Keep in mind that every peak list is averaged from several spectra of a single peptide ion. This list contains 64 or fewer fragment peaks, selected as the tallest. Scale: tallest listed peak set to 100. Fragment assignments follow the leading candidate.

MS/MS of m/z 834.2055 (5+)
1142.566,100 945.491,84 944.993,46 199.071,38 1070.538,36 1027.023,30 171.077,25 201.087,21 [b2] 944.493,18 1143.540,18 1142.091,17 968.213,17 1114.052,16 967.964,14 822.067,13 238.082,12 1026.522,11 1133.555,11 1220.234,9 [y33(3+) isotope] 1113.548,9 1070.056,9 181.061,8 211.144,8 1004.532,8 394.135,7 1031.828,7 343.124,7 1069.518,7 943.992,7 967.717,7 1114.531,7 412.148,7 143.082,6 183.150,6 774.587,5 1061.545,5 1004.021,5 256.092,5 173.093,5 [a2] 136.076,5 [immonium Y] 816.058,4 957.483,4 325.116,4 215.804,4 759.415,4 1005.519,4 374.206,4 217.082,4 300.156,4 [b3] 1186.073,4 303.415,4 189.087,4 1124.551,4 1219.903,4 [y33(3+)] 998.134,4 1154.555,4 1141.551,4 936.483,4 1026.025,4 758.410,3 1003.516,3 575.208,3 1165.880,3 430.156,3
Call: AEVPLYASMLTQAM[Oxidation]DYDRILAGSRSHQTGVNGENNSVR
Match probability: 0.35
Also possible: AEVPLYASM[Oxidation]LTQAMDYDRILAGSRSHQTGVNGENNSVR (confidence 0.25)
These differ only in where the modification sits.

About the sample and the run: Sampled organism(s): Escherichia coli. These are HCD spectra.